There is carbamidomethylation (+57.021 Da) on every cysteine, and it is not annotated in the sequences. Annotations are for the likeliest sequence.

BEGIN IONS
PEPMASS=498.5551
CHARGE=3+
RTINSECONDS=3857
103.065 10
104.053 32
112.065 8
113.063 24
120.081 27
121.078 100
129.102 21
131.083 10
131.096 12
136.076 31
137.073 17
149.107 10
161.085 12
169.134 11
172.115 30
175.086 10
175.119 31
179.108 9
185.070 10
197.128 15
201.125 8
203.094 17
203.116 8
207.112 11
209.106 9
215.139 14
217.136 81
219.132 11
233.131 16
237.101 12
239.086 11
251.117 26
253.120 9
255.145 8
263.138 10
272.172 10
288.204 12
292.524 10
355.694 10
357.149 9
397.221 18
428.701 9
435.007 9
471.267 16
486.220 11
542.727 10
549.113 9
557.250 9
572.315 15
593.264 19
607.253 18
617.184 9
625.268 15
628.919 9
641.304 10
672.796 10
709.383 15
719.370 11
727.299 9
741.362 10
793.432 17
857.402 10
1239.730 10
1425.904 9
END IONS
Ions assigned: 175.119 -> y1 +R, 272.172 -> y2 +P, 471.267 -> y4 +QA, 572.315 -> y5 +T, 486.220 -> y8++ +DM(ox)H, 625.268 -> y10++ +DY, 255.145 -> y2-NH3, 593.264 -> y10-CH4SO++, 217.136 -> a2, 104.053 -> imm M, 136.076 -> imm Y
Top hit: MIDYDM(ox)HTQAPR [98%]
Error: -0.3 ppm
Cleavages seen: 6 of 11
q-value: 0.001
Specificity: one end was not made by the enzyme

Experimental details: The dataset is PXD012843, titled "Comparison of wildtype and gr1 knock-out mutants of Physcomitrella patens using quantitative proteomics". The origin of the sample is Physcomitrium patens. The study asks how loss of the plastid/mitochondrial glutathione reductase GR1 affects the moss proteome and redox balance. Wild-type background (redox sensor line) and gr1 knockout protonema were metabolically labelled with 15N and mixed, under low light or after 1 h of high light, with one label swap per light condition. Conditions of this sample: material: protonema; treatment: low light; mixed genotypes: wild type background (plastid roGFP2 sensor line) and gr1 knockout. Proteins were digested with trypsin. Measured on Q Exactive (HCD).